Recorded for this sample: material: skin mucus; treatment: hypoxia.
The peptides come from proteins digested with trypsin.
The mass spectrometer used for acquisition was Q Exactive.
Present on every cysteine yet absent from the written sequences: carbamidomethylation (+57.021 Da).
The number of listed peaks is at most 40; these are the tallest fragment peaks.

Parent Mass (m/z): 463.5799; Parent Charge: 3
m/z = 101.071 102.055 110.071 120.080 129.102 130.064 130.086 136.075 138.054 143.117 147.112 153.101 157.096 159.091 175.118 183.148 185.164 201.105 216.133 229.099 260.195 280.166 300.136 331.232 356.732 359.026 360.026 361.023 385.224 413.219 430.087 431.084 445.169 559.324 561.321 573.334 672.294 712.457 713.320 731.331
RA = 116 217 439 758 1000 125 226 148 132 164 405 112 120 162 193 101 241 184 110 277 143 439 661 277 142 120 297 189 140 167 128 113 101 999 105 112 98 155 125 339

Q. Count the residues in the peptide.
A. Its length is 12 residues.

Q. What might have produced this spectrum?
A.
1) SKWEEAVPMALK: 99%

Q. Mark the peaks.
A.
* 129.102 = y1-H2O
* 559.324 = y5
* 300.136 = int(PMA)
* 280.166 = y5 2+
* 147.112 = y1
* 731.331 = b6
* 331.232 = y3
* 130.086 = y1-NH3
* 102.055 = immonium E
* 413.219 = int(PMAL)
* 159.091 = immonium W
* 260.195 = y2
* 713.320 = b6-H2O
* 216.133 = b2
* 445.169 = int(WEE)

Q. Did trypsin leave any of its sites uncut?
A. 1 found, after K2.

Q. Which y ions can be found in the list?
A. y1, y2, y3 and y5.

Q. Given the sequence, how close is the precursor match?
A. Calculated m/z: 463.5796; error: +0.6 ppm.

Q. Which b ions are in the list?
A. b2 and b6.